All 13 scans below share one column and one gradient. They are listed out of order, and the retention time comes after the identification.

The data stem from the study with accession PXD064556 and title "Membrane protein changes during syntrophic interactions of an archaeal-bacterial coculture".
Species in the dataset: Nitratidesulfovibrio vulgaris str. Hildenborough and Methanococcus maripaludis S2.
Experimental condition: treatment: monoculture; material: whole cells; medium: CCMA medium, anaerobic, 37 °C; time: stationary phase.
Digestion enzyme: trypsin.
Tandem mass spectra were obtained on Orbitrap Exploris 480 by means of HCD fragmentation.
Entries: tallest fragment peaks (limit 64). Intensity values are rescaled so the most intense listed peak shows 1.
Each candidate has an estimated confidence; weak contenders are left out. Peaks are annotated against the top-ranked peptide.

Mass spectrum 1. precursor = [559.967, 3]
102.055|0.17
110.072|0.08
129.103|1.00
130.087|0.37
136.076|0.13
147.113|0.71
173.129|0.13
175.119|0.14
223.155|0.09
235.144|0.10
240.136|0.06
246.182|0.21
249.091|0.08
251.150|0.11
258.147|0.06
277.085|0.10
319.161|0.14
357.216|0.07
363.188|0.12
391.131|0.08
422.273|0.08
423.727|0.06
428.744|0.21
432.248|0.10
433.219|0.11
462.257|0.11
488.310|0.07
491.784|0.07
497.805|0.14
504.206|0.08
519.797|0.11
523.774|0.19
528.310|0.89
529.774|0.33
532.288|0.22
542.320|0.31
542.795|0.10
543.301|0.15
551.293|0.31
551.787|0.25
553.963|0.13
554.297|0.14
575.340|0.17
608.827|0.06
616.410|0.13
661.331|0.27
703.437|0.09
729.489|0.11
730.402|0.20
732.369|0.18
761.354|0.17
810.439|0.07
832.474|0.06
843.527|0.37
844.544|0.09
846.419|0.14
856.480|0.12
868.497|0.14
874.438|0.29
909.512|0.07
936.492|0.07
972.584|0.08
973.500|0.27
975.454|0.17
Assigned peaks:
m/z 147.113: y1
m/z 363.188: y3
m/z 462.257: y4
m/z 575.340: y5
m/z 703.437: y6
m/z 832.474: y7
m/z 433.219: b3
m/z 532.288: b4
m/z 661.331: b5
m/z 732.369: b6
m/z 846.419: b7
m/z 975.454: b8
m/z 608.827: b10++
m/z 129.103: y1-H2O
m/z 130.087: y1-NH3
m/z 258.147: y2-H2O
m/z 553.963: p-H2O+++
m/z 554.297: p-NH3+++
m/z 102.055: imm E
Sequences that fit:
  REFVEANEKIVSEK: 99%
Probable co-eluting peptide: M(+15.99)ENLKEIVK, charge 2, m/z 560.31; its peaks: y2 246.182, b2 277.085, b3 391.131, y4 488.310, y6 729.489, b6 761.354, y7 843.527, b7 874.438, b8 973.500
RT (min): 14.5

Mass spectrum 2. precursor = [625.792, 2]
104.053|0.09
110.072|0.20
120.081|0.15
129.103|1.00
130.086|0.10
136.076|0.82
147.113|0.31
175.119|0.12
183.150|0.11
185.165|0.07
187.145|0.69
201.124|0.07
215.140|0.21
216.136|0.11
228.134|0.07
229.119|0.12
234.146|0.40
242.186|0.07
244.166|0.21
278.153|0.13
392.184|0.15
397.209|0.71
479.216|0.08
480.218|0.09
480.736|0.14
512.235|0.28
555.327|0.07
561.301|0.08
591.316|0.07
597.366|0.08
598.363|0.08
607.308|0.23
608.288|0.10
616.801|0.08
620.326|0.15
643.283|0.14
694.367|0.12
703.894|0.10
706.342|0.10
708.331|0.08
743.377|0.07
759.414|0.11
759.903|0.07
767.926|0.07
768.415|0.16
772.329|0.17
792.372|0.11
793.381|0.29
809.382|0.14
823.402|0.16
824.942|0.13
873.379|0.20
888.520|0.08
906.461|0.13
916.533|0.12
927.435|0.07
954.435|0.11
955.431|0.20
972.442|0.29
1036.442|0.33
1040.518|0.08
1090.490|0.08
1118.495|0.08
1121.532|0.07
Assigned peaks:
m/z 175.119: y1
m/z 480.218: y4
m/z 643.283: y5
m/z 772.329: y6
m/z 873.379: y7
m/z 1036.442: y8
m/z 215.140: b2
m/z 608.288: b5
m/z 708.331: y6-CH4SO
m/z 809.382: y7-CH4SO
m/z 972.442: y8-CH4SO
m/z 187.145: a2
m/z 104.053: imm M
m/z 136.076: imm Y
Sequences that fit:
  TIYTEYSM(+15.99)AR: 99%
RT (min): 19.3

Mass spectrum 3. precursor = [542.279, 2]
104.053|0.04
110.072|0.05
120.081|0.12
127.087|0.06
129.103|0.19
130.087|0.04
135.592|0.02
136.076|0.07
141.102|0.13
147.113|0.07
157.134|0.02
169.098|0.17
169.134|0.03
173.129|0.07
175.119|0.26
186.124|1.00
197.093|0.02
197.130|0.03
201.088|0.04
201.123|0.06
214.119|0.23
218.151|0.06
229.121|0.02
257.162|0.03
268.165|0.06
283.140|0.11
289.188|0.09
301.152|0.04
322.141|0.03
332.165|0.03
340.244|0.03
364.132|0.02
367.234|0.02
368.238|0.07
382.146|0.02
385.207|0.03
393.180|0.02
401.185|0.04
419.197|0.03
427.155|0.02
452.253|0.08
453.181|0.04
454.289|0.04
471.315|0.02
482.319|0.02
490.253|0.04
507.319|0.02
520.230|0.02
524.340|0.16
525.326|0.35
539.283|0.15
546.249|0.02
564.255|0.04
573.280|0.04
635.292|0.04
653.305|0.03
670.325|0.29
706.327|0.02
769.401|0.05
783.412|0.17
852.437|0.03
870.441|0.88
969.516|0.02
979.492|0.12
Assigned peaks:
m/z 147.113: y1
m/z 218.151: y2
m/z 289.188: y3
m/z 452.253: y4
m/z 539.283: y5
m/z 670.325: y6
m/z 783.412: y7
m/z 870.441: y8
m/z 969.516: y9
m/z 214.119: b2
m/z 301.152: b3
m/z 129.103: y1-H2O
m/z 130.087: y1-NH3
m/z 201.123: y2-NH3
m/z 852.437: y8-H2O
m/z 197.093: b2-NH3
m/z 283.140: b3-H2O
m/z 186.124: a2
m/z 322.141: int(SYA)
m/z 332.165: int(SIM)
m/z 364.132: int(MSY-H2O)
m/z 382.146: int(MSY)
m/z 393.180: int(SYAA)
m/z 419.197: int(SIMS)
m/z 453.181: int(MSYA)
m/z 104.053: imm M
m/z 136.076: imm Y
Sequences that fit:
  NVSIMSYAAK: 99%
RT (min): 24.2

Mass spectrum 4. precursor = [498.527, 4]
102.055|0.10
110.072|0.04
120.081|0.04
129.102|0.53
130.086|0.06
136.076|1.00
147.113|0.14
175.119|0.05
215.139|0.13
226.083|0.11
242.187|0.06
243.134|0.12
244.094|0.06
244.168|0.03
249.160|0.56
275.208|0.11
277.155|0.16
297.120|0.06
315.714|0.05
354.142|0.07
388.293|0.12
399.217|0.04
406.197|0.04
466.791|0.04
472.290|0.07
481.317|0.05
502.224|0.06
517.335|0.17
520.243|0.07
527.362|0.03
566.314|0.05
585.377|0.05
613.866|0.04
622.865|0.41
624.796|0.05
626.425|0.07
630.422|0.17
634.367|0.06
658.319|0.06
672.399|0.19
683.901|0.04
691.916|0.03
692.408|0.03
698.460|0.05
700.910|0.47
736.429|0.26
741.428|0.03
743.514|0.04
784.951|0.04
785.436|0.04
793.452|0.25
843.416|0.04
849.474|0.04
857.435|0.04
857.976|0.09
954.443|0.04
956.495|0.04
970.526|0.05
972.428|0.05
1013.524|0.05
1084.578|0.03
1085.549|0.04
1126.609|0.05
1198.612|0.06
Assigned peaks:
m/z 147.113: y1
m/z 275.208: y2
m/z 388.293: y3
m/z 517.335: y4
m/z 630.422: y5
m/z 315.714: y5++
m/z 622.865: y10++
m/z 672.399: y11++
m/z 700.910: y12++
m/z 736.429: y13++
m/z 793.452: y14++
m/z 857.976: y15++
m/z 277.155: b2
m/z 406.197: b3
m/z 520.243: b4
m/z 624.796: b11++
m/z 129.102: y1-H2O
m/z 130.086: y1-NH3
m/z 613.866: y10-H2O++
m/z 249.160: a2
m/z 215.139: int(LE-CO)
m/z 226.083: int(EN-H2O)
m/z 242.187: int(LK)
m/z 243.134: int(LE)
m/z 244.094: int(EN)
m/z 502.224: int(SREE)
m/z 102.055: imm E
m/z 136.076: imm Y
Sequences that fit:
  YLENAGVSREEILELKK: 99%
RT (min): 23.9

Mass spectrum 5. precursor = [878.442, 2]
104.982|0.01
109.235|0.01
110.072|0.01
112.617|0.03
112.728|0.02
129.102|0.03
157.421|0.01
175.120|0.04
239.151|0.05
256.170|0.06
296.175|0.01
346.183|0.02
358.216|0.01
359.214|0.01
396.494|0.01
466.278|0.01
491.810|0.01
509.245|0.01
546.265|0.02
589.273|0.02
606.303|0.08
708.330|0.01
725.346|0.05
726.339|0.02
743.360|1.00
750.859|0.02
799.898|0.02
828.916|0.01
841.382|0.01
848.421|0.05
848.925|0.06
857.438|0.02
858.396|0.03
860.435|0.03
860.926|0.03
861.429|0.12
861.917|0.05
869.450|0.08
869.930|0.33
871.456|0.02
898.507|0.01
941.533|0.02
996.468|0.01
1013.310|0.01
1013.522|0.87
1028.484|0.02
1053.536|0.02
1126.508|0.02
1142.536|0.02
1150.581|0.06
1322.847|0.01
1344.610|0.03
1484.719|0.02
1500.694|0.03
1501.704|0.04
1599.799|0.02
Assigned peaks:
m/z 175.120: y1
m/z 346.183: y4
m/z 509.245: y5
m/z 606.303: y6
m/z 743.360: y7
m/z 858.396: y8
m/z 1028.484: y10
m/z 1142.536: y11
m/z 1344.610: y13
m/z 1500.694: y15
m/z 750.859: y15++
m/z 828.916: y16++
m/z 898.507: b9
m/z 1013.522: b10
m/z 1150.581: b11
m/z 589.273: y6-NH3
m/z 726.339: y7-NH3
m/z 239.151: b2-NH3
m/z 296.175: b3-NH3
m/z 466.278: b5-NH3
m/z 725.346: b14-H2O++
m/z 869.450: p-H2O++
m/z 869.930: p-NH3++
m/z 110.072: imm H
m/z 1501.704: y15 isotope
Sequences that fit:
  VRGVAMNAVDHPYGGGR: 99%
RT (min): 14.6

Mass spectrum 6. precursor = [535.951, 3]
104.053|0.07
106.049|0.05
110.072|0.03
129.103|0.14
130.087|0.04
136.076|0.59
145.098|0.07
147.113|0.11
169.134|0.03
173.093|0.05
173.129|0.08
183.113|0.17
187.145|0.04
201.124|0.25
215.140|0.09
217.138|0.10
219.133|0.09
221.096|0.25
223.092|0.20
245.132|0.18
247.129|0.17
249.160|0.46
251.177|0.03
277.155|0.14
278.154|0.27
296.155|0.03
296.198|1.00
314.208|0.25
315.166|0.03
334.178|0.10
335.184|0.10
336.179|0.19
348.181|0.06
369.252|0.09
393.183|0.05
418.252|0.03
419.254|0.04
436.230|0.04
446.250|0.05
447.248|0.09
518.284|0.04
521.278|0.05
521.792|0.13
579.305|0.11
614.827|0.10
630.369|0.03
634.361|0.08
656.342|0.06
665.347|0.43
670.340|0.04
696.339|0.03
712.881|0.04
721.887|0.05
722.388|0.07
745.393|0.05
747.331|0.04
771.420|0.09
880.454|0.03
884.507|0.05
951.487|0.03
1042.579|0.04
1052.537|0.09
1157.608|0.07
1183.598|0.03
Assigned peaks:
m/z 147.113: y1
m/z 278.154: y2
m/z 393.183: y3
m/z 521.278: y4
m/z 634.361: y5
m/z 771.420: y6
m/z 884.507: y7
m/z 1042.579: y9
m/z 521.792: y9++
m/z 1157.608: y10
m/z 579.305: y10++
m/z 614.827: y11++
m/z 665.347: y12++
m/z 721.887: y13++
m/z 277.155: b2
m/z 129.103: y1-H2O
m/z 130.087: y1-NH3
m/z 712.881: y13-H2O++
m/z 656.342: b12-NH3++
m/z 249.160: a2
m/z 145.098: int(TA-CO)
m/z 173.093: int(TA)
m/z 187.145: int(LT-CO)
m/z 215.140: int(LT)
m/z 104.053: imm M
m/z 110.072: imm H
m/z 136.076: imm Y
m/z 722.388: y13++ isotope
Sequences that fit:
  YLTADGTLHLKDMK: 99%
RT (min): 21.5

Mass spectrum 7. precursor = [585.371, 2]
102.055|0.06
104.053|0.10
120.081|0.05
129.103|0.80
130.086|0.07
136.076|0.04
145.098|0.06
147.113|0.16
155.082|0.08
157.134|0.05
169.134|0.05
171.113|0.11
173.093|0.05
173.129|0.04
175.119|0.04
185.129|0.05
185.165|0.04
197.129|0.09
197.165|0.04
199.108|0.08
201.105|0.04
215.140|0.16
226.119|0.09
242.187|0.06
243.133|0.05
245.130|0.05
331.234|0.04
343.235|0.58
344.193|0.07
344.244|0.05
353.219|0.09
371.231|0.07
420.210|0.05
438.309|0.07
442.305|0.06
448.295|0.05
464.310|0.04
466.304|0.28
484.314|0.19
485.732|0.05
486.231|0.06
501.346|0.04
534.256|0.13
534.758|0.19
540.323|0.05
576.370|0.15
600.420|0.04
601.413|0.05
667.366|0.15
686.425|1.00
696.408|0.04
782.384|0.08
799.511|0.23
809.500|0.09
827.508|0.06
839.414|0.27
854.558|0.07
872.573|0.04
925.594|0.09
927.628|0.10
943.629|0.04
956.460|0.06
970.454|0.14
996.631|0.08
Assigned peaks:
m/z 147.113: y1
m/z 343.235: y3
m/z 442.305: y4
m/z 686.425: y6
m/z 799.511: y7
m/z 464.310: y8++
m/z 243.133: b2
m/z 371.231: b3
m/z 484.314: b4
m/z 827.508: b7
m/z 129.103: y1-H2O
m/z 130.086: y1-NH3
m/z 353.219: b3-H2O
m/z 466.304: b4-H2O
m/z 809.500: b7-H2O
m/z 102.055: a1
m/z 215.140: a2
m/z 576.370: p-H2O++
m/z 169.134: int(VP-CO)
m/z 197.129: int(VP)
m/z 242.187: int(LK)
m/z 245.130: int(PF)
m/z 540.323: int(PFVPV)
m/z 120.081: imm F
Sequences that fit:
  ELKIPFVPVK: 99%
RT (min): 31.1

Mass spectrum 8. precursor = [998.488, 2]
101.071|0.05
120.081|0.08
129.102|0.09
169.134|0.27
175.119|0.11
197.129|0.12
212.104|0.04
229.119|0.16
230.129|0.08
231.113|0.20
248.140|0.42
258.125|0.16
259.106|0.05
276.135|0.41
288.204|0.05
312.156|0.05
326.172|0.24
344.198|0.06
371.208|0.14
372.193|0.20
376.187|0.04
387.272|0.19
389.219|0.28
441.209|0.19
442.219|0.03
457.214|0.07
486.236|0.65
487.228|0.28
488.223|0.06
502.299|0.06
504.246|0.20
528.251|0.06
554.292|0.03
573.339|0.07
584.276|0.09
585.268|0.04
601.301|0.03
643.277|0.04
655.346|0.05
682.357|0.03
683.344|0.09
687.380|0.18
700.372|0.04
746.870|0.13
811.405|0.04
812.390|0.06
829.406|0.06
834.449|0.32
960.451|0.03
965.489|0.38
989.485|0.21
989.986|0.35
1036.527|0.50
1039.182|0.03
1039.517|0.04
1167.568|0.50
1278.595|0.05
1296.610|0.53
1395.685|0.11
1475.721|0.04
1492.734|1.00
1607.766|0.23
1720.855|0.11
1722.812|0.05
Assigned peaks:
m/z 175.119: y1
m/z 288.204: y2
m/z 387.272: y3
m/z 502.299: y4
m/z 573.339: y5
m/z 687.380: y6
m/z 834.449: y7
m/z 965.489: y8
m/z 1036.527: y9
m/z 1167.568: y10
m/z 1296.610: y11
m/z 1395.685: y12
m/z 1492.734: y13
m/z 746.870: y13++
m/z 1607.766: y14
m/z 1720.855: y15
m/z 276.135: b2
m/z 389.219: b3
m/z 504.246: b4
m/z 601.301: b5
m/z 700.372: b6
m/z 829.406: b7
m/z 960.451: b8
m/z 1278.595: y11-H2O
m/z 258.125: b2-H2O
m/z 259.106: b2-NH3
m/z 371.208: b3-H2O
m/z 372.193: b3-NH3
m/z 486.236: b4-H2O
m/z 682.357: b6-H2O
m/z 683.344: b6-NH3
m/z 811.405: b7-H2O
m/z 812.390: b7-NH3
m/z 101.071: a1
m/z 248.140: a2
m/z 989.485: p-H2O++
m/z 169.134: int(PV-CO)
m/z 197.129: int(PV)
m/z 229.119: int(LD)
m/z 312.156: int(DPV)
m/z 326.172: int(LDP)
m/z 376.187: int(FLD)
m/z 457.214: int(PVEM)
m/z 528.251: int(PVEMA)
m/z 120.081: imm F
m/z 989.986: p-H2O++ isotope
Sequences that fit:
  QFLDPVEMAMFNADVIR: 99%
RT (min): 49.0

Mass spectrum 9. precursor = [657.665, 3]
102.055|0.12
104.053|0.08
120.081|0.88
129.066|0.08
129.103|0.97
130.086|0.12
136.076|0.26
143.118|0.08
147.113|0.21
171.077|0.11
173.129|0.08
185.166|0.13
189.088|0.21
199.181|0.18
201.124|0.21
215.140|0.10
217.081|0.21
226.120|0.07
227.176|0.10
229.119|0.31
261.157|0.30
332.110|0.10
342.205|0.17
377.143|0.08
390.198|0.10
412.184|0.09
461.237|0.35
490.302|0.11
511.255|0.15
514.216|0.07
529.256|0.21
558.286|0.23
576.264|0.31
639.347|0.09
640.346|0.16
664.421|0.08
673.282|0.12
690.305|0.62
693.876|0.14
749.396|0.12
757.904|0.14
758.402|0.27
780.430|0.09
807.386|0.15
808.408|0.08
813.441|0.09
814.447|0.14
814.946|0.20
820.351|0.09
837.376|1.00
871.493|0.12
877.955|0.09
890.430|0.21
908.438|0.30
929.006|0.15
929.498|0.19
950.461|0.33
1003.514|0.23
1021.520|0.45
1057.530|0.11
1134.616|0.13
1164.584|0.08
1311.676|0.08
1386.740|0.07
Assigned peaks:
m/z 147.113: y1
m/z 261.157: y2
m/z 390.198: y3
m/z 461.237: y4
m/z 576.264: y5
m/z 690.305: y6
m/z 837.376: y7
m/z 950.461: y8
m/z 1164.584: y10
m/z 1311.676: y11
m/z 877.955: y15++
m/z 217.081: b2
m/z 332.110: b3
m/z 807.386: b7
m/z 908.438: b8
m/z 1021.520: b9
m/z 511.255: b9++
m/z 1134.616: b10
m/z 129.103: y1-H2O
m/z 130.086: y1-NH3
m/z 673.282: y6-NH3
m/z 820.351: y7-NH3
m/z 514.216: b5-H2O
m/z 890.430: b8-H2O
m/z 1003.514: b9-H2O
m/z 189.088: a2
m/z 173.129: int(SL-CO)
m/z 199.181: int(LI-CO)
m/z 201.124: int(SL)
m/z 215.140: int(TL)
m/z 227.176: int(LI)
m/z 377.143: int(FND)
m/z 490.302: int(LKFT)
m/z 102.055: imm E
m/z 120.081: imm F
Sequences that fit:
  TDDSLKFTLIFNDAENK: 99%
RT (min): 35.9

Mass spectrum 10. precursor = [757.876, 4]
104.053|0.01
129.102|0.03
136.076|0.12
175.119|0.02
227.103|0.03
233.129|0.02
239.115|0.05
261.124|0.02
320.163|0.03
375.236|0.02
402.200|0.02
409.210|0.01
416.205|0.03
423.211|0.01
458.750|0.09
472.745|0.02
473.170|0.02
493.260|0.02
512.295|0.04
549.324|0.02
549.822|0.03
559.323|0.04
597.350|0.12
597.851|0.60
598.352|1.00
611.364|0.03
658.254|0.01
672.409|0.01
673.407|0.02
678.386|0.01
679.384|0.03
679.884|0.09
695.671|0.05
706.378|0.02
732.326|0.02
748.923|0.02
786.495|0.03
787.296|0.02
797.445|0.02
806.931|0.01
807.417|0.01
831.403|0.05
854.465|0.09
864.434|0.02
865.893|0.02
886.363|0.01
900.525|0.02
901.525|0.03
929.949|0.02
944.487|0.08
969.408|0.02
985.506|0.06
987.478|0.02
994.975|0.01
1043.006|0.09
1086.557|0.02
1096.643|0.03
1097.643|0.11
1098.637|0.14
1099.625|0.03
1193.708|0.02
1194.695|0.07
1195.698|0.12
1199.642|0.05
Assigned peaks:
m/z 175.119: y1
m/z 375.236: y3
m/z 512.295: y4
m/z 611.364: y5
m/z 797.445: y6
m/z 854.465: y7
m/z 985.506: y8
m/z 493.260: y8++
m/z 1199.642: y10
m/z 864.434: y15++
m/z 929.949: y16++
m/z 1043.006: y18++
m/z 695.671: y18+++
m/z 239.115: b2
m/z 732.326: b6
m/z 831.403: b7
m/z 416.205: b7++
m/z 944.487: b8
m/z 472.745: b8++
m/z 865.893: b15++
m/z 473.170: int(PEMD)
m/z 658.254: int(PEMDGQ)
m/z 104.053: imm M
m/z 136.076: imm Y
Sequences that fit:
  THYSKDVIPEMDGQEVTLMGWVHSIR: 99%
Probable co-eluting peptide: GVYPPVDILPSLSR, charge 2, m/z 756.93; its peaks: b3 320.163, y5 559.323, y6 672.409, y10 1096.643
RT (min): 37.7

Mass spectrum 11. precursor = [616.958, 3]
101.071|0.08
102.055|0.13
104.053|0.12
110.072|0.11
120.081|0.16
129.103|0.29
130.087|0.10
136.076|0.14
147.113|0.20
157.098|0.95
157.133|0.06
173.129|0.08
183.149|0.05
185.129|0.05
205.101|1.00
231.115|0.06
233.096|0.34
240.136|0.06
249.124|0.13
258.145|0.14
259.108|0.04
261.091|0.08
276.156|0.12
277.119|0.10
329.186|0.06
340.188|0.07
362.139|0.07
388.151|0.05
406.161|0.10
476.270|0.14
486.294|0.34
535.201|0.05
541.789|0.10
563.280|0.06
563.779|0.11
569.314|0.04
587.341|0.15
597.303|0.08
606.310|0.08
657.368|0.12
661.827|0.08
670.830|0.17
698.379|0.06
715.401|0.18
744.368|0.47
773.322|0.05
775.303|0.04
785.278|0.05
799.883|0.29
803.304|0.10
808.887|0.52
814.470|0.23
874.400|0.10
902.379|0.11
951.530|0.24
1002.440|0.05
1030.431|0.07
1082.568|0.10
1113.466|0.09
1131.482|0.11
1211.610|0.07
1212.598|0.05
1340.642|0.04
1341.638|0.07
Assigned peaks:
m/z 147.113: y1
m/z 276.156: y2
m/z 486.294: y4
m/z 587.341: y5
m/z 715.401: y6
m/z 814.470: y7
m/z 951.530: y8
m/z 476.270: y8++
m/z 1082.568: y9
m/z 541.789: y9++
m/z 1211.610: y10
m/z 606.310: y10++
m/z 670.830: y11++
m/z 744.368: y12++
m/z 808.887: y13++
m/z 874.400: y14++
m/z 233.096: b2
m/z 362.139: b3
m/z 129.103: y1-H2O
m/z 130.087: y1-NH3
m/z 258.145: y2-H2O
m/z 698.379: y6-NH3
m/z 597.303: y10-H2O++
m/z 661.827: y11-H2O++
m/z 799.883: y13-H2O++
m/z 205.101: a2
m/z 249.124: int(EF-CO)
m/z 259.108: int(EF-H2O)
m/z 261.091: int(ME)
m/z 277.119: int(EF)
m/z 340.188: int(PLE)
m/z 388.151: int(EFE-H2O)
m/z 406.161: int(EFE)
m/z 101.071: imm Q
m/z 102.055: imm E
m/z 104.053: imm M
m/z 110.072: imm H
m/z 120.081: imm F
Sequences that fit:
  TMEFEEMHVQTPLEK: 99%
RT (min): 28.2

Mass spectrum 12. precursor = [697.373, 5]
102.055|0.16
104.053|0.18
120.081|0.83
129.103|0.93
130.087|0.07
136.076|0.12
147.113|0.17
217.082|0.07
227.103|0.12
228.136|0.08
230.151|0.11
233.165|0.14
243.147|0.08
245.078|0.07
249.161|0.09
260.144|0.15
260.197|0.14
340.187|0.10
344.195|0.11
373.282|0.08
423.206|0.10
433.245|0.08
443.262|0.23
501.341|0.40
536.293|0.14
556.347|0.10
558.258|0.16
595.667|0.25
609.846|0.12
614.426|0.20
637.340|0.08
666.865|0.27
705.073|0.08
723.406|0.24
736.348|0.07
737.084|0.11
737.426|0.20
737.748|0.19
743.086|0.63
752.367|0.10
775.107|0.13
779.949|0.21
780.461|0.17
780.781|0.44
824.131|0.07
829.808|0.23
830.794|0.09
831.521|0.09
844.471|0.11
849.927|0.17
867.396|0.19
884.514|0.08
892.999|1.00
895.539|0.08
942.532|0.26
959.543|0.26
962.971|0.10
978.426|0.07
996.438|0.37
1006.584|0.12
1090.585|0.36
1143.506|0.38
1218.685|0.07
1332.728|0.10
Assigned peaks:
m/z 147.113: y1
m/z 260.197: y2
m/z 373.282: y3
m/z 501.341: y5
m/z 614.426: y6
m/z 959.543: y9
m/z 1090.585: y10
m/z 1218.685: y11
m/z 609.846: y11++
m/z 1332.728: y12
m/z 666.865: y12++
m/z 723.406: y13++
m/z 779.949: y14++
m/z 844.471: y15++
m/z 892.999: y16++
m/z 595.667: y16+++
m/z 942.532: y17++
m/z 1006.584: y18++
m/z 705.073: y19+++
m/z 743.086: y20+++
m/z 780.781: y21+++
m/z 829.808: y22+++
m/z 260.144: b2
m/z 423.206: b3
m/z 536.293: b4
m/z 637.340: b5
m/z 752.367: b6
m/z 867.396: b7
m/z 996.438: b8
m/z 1143.506: b9
m/z 736.348: b12++
m/z 849.927: b14++
m/z 962.971: b16++
m/z 129.103: y1-H2O
m/z 130.087: y1-NH3
m/z 978.426: b8-H2O
m/z 217.082: int(TD)
m/z 227.103: int(PE)
m/z 228.136: int(IN)
m/z 230.151: int(TK)
m/z 243.147: int(NK)
m/z 245.078: int(DE)
m/z 340.187: int(PEI)
m/z 344.195: int(NTK)
m/z 443.262: int(NTKV)
m/z 102.055: imm E
m/z 104.053: imm M
m/z 120.081: imm F
m/z 136.076: imm Y
Sequences that fit:
  MKYLTDDEFINTKVPEIINKMESELGALIK: 99%
RT (min): 54.6

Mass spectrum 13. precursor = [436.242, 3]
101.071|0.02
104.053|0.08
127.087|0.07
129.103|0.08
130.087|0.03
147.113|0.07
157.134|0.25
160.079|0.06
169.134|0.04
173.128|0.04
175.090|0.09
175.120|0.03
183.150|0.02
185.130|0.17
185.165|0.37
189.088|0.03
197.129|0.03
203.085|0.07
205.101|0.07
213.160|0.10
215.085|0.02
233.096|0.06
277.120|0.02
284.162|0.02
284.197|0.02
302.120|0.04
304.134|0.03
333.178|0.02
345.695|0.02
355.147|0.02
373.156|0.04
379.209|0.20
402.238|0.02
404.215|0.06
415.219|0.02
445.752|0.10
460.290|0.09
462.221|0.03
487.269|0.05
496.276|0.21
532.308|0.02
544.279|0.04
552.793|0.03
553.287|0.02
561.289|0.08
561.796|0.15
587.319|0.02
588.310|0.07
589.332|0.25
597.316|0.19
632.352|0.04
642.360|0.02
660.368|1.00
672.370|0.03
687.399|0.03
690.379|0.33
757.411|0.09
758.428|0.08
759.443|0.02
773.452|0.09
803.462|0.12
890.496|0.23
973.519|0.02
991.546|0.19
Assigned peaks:
m/z 147.113: y1
m/z 404.215: y4
m/z 532.308: y5
m/z 589.332: y6
m/z 690.379: y7
m/z 345.695: y7++
m/z 803.462: y8
m/z 402.238: y8++
m/z 890.496: y9
m/z 445.752: y9++
m/z 991.546: y10
m/z 496.276: y10++
m/z 561.796: y11++
m/z 597.316: y12++
m/z 185.130: b2
m/z 129.103: y1-H2O
m/z 130.087: y1-NH3
m/z 672.370: y7-H2O
m/z 487.269: y10-H2O++
m/z 552.793: y11-H2O++
m/z 553.287: y11-NH3++
m/z 588.310: y12-H2O++
m/z 157.134: a2
m/z 175.090: int(AM-CO)
m/z 189.088: int(TS)
m/z 203.085: int(AM)
m/z 205.101: int(MT-CO)
m/z 215.085: int(MT-H2O)
m/z 233.096: int(MT)
m/z 304.134: int(AMT)
m/z 104.053: imm M
Sequences that fit:
  IAMTSITGKGAEK: 99%
Probable co-eluting peptide: LPVVEGEK, charge 2, m/z 435.75; its peaks: y3 333.178, y4 462.221, y5 561.289, y7 757.411
RT (min): 14.5